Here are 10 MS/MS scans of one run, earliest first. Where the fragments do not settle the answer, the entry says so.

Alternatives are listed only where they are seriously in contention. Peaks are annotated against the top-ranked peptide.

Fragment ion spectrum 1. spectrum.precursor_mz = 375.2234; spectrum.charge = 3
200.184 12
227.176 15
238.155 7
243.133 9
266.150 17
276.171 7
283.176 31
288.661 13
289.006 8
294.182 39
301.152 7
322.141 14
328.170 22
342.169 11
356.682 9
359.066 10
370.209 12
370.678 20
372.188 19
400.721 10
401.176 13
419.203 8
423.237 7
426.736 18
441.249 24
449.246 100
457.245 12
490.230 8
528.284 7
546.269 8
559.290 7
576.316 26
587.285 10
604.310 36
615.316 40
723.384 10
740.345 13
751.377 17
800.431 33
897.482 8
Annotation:
* 294.182 = y2+ +FK
* 457.245 = y3+ +Y
* 528.284 = y4+ +A
* 615.316 = y5+ +S
* 800.431 = y6+ +K[Carbamidomethyl]
* 400.721 = y6++
* 897.482 = y7+ +P
* 449.246 = y7++
* 227.176 = b2+ +IL
* 276.171 = y2-H2O+
* 322.141 = SAY internal
* 370.209 = PK[Carbamidomethyl]S internal
* 441.249 = PK[Carbamidomethyl]SA internal
* 604.310 = PK[Carbamidomethyl]SAY internal
* 751.377 = PK[Carbamidomethyl]SAYF internal
Assignment: ILPK[Carbamidomethyl]SAYFK
Conf.: 0.90
Other possibilities: -
Molecular formula: C55H86N12O13
Calculated monoisotopic mass: 1122.6437 Da
Error: +4.1 ppm
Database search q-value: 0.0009
Neutral mass: 1122.648 Da

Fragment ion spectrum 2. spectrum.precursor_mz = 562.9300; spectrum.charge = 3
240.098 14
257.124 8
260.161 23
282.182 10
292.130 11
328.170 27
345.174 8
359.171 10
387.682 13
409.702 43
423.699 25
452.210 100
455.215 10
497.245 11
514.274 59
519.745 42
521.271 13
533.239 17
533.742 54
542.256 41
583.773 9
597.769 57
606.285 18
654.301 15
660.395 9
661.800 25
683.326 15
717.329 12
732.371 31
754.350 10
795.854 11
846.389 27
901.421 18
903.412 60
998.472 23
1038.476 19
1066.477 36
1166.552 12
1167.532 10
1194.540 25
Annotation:
* 661.800 = b12++
* 345.174 = y3-NH3+
Assignment: NEEMMTKGSGKENTK as its M+3 isotope
Conf.: 0.35
Other possibilities: N[Deamidated]EEMMTKGSGKENTK as its M+2 isotope 0.10
The 1 Da shift has two readings: isotope or deamidation.
Neutral mass: 1685.768 Da (M+3 peak)

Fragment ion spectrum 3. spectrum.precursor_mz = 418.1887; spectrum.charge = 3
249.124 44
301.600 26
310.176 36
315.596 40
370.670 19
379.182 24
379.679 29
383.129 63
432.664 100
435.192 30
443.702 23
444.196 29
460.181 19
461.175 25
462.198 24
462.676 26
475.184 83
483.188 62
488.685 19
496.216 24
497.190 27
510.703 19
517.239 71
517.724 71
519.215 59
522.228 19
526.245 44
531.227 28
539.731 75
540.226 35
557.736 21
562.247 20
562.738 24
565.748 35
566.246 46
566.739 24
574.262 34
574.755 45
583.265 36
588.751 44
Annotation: no assignments
Assignment: no confident match
Neutral mass: 1251.544 Da

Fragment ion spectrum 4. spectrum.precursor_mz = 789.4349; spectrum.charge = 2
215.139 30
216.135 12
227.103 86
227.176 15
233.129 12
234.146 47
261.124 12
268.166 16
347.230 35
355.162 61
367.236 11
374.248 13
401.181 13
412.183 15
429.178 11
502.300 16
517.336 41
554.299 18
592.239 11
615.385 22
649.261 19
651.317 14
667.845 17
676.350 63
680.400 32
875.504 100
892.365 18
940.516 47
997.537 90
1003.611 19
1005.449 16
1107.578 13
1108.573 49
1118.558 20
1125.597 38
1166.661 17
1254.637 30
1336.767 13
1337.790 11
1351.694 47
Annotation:
* 234.146 = y2+ +SK
* 347.230 = y3+ +L
* 517.336 = y5+ +GI
* 680.400 = y6+ +Y
* 940.516 = y8+ +PY
* 997.537 = y9+ +G
* 1125.597 = y10+ +Q
* 1254.637 = y11+ +E
* 1351.694 = y12+ +P
* 676.350 = y12++
* 227.176 = b2+ +II
* 1118.558 = b10+
* 216.135 = y2-H2O+
* 1107.578 = y10-H2O+
* 1108.573 = y10-NH3+
* 554.299 = y10-H2O++
* 227.103 = PE internal
* 233.129 = PY-CO internal
* 261.124 = PY internal
* 355.162 = PEQ internal
* 412.183 = PEQG internal
Assignment: IIPEQGPYYGILSK
Conf.: 0.99
Other possibilities: -
Molecular formula: C75H116N16O21
Calculated monoisotopic mass: 1576.8501 Da
Error: +3.3 ppm
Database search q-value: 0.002
Protein: Arylphorin (LOC113516268, Q24995)
Neutral mass: 1576.855 Da

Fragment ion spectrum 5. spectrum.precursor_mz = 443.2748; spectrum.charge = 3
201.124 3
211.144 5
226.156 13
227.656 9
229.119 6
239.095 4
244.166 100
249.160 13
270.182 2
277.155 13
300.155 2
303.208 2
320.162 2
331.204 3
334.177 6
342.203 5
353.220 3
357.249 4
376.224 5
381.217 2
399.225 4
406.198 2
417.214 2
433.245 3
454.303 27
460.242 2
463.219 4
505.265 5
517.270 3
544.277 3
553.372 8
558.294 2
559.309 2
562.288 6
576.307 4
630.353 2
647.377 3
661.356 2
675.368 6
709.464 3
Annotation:
* 244.166 = y2+ +PK
* 357.249 = y3+ +I
* 454.303 = y4+ +P
* 227.656 = y4++
* 553.372 = y5+ +V
* 709.464 = y7+ +GV
* 277.155 = b2+ +YL
* 376.224 = b3+ +V
* 505.265 = b4+ +E
* 675.368 = b6+ +LG
* 226.156 = y2-H2O+
* 249.160 = a2+
* 647.377 = a6+
* 201.124 = VE-CO internal
* 211.144 = PI internal
* 229.119 = VE internal
* 270.182 = LGV internal
* 300.155 = ELG internal
* 342.203 = LVE internal
* 353.220 = GVVP internal
* 399.225 = VELG internal
Assignment: YLVELGVVPIPK as its M+1 isotope
Conf.: 0.99
Other possibilities: -
Molecular formula: C65H107N13O16
Calculated monoisotopic mass: 1325.7959 Da
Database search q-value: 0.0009
Protein: Aldo-keto reductase AKR2E4-like (LOC113514035, A0ABM3N0R4)
Neutral mass: 1326.803 Da (M+1 peak)

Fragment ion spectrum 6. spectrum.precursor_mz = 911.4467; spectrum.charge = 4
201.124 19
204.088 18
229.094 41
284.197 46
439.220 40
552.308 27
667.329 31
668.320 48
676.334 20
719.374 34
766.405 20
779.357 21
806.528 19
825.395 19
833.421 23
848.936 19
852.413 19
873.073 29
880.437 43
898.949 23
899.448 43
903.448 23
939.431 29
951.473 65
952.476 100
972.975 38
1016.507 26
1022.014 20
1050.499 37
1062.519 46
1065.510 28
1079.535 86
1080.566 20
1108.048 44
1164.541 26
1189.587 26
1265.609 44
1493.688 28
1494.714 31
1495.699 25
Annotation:
* 439.220 = y3+ +YEK
* 552.308 = y4+ +L
* 667.329 = y5+ +D
* 766.405 = y6+ +V
* 880.437 = y7+ +N
* 951.473 = y8+ +A
* 1079.535 = y9+ +Q
* 1265.609 = y10+ +W
* 719.374 = b6+
* 899.448 = b15++
* 972.975 = b16++ +F
* 1108.048 = b19++ +VGN
* 1189.587 = b20++ +Y
* 1062.519 = y9-NH3+
* 833.421 = b14-H2O++
Assignment: AYKQEVDLYNSK[Carboxymethyl]SVNFVGNYWQANVDLYEK
Conf.: 0.30
Other possibilities: -
Neutral mass: 3641.758 Da

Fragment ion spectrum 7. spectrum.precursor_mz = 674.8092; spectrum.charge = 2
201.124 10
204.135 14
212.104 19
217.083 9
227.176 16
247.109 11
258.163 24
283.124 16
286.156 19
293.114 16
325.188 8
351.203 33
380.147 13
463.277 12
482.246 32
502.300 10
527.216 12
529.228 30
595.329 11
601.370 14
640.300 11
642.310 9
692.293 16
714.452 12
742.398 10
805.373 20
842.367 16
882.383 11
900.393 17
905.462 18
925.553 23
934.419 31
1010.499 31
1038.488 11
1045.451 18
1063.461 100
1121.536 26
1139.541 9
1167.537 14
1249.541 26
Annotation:
* 529.228 = y4+
* 692.293 = y5+ +Y
* 805.373 = y6+ +L
* 934.419 = y7+ +E
* 1063.461 = y8+ +E
* 1249.541 = y9+ +W
* 286.156 = b2+ +VW
* 1167.537 = b9+
* 1045.451 = y8-H2O+
* 258.163 = a2+
* 1139.541 = a9+
Assignment: VWEELYPVEY + a sodium ion in place of a proton (+21.982 Da) (site open)
Conf.: 0.90
Other possibilities: -
Protein: Carboxylic ester hydrolase (LOC113509382, A0ABM3MDG1)
Neutral mass: 1347.604 Da

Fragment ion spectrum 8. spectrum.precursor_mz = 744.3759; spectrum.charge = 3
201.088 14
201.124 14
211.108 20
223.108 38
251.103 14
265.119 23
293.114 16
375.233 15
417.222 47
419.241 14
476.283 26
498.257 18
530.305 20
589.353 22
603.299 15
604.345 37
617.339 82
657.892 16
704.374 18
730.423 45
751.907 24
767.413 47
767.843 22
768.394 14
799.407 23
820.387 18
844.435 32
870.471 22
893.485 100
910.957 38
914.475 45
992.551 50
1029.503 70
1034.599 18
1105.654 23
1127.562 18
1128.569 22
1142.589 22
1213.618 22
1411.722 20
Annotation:
* 375.233 = y3+ +SLR
* 476.283 = y4+ +T
* 604.345 = y5+ +Q
* 767.413 = y6+ +Y
* 914.475 = y7+ +F
* 1029.503 = y8+ +D
* 1142.589 = y9+ +L
* 1213.618 = y10+ +A
* 1411.722 = y12+ +PT
* 251.103 = b2+ +SY
* 820.387 = b7+
* 223.108 = a2+
* 498.257 = PTALD internal
Assignment: SYENLNVPTALDFYQTSLR
Conf.: 0.99
Other possibilities: -
Molecular formula: C100H151N25O33
Calculated monoisotopic mass: 2230.0906 Da
Error: +6.8 ppm
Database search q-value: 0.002
Protein: Arylphorin-like (LOC113516215, A0ABM3N0F0)
Neutral mass: 2230.106 Da

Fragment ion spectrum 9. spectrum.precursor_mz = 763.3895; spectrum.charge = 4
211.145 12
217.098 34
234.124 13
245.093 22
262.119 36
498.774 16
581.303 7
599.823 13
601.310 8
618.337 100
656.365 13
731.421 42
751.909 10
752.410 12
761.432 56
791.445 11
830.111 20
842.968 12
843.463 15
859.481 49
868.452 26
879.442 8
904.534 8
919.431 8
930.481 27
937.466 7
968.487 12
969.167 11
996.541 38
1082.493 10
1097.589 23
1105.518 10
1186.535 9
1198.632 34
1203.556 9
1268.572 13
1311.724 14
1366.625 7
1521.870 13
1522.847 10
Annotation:
* 618.337 = y5+
* 731.421 = y6+ +I
* 859.481 = y7+ +Q
* 996.541 = y8+ +H
* 498.774 = y8++
* 1097.589 = y9+ +T
* 1198.632 = y10+ +T
* 599.823 = y10++
* 1311.724 = y11+ +L
* 656.365 = y11++
* 1521.870 = y13+ +PL
* 761.432 = y13++
* 842.968 = y14++ +Y
* 830.111 = y21+++
* 868.452 = y22+++ +N[Deamidated]
* 930.481 = y23+++ +W
* 968.487 = y24+++ +N
* 262.119 = b2+ +FN
* 1203.556 = b10+
* 1366.625 = b11+ +Y
* 601.310 = y5-NH3+
* 245.093 = b2-NH3+
* 1186.535 = b10-NH3+
* 234.124 = a2+
* 211.145 = PL internal
* 843.463 = y14++ M+1
Assignment: FNWN[Deamidated]DRLQAGYYPLLTTHQIPFAQR
Conf.: 0.75
Other possibilities: FNWNDRLQ[Deamidated]AGYYPLLTTHQIPFAQR 0.15
The doubt is over which residue is modified.
Protein: Arylphorin-like (LOC113516215, A0ABM3N0F0)
Neutral mass: 3049.529 Da

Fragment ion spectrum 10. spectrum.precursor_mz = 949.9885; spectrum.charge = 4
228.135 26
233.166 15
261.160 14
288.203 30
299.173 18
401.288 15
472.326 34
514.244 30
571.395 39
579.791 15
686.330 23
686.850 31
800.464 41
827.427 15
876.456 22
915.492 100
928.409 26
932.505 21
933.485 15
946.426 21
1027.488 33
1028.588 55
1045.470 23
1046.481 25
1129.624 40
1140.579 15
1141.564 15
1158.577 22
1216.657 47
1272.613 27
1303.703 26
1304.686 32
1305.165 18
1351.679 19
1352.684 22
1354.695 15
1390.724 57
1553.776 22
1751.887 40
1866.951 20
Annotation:
* 288.203 = y2+ +LR
* 401.288 = y3+ +I
* 472.326 = y4+ +A
* 571.395 = y5+ +V
* 800.464 = y7+ +ND
* 915.492 = y8+ +D
* 1028.588 = y9+ +L
* 1129.624 = y10+ +T
* 1216.657 = y11+ +S
* 1303.703 = y12+ +S
* 1390.724 = y13+ +S
* 1553.776 = y14+ +Y
* 1751.887 = y16+ +PT
* 876.456 = y16++
* 946.426 = b11+
* 1158.577 = b13+ +VI
* 1272.613 = b14+ +N
* 928.409 = b11-H2O+
* 1027.488 = b12-H2O+
* 1140.579 = b13-H2O+
* 1141.564 = b13-NH3+
* 228.135 = IN internal
* 233.166 = IF-CO internal
* 261.160 = IF internal
* 299.173 = GQI internal
Assignment: VGSTNANSGGTVINVGQIFINPTYSSSTLDNDVAILR as its M+2 isotope
Conf.: 0.70
Other possibilities: VGSTNANSGGTVINVGQIFIN[Deamidated]PTYSSSTLDNDVAILR as its M+1 isotope 0.15
The 1 Da shift has two readings: isotope or deamidation.
Protein: trypsin (LOC113518465, A0A6J1WTL2)
Neutral mass: 3795.925 Da (M+2 peak)

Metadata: The sample is from Galleria mellonella. The study asks whether wax worm (Galleria mellonella larva) saliva and its enzymes oxidize and depolymerize polyethylene. Saliva proteins were profiled by shotgun proteomics, and fractions from size exclusion and ion exchange chromatography were analysed to narrow down candidate oxidases. Proteolysis was carried out with trypsin. The data come from Q Exactive HF.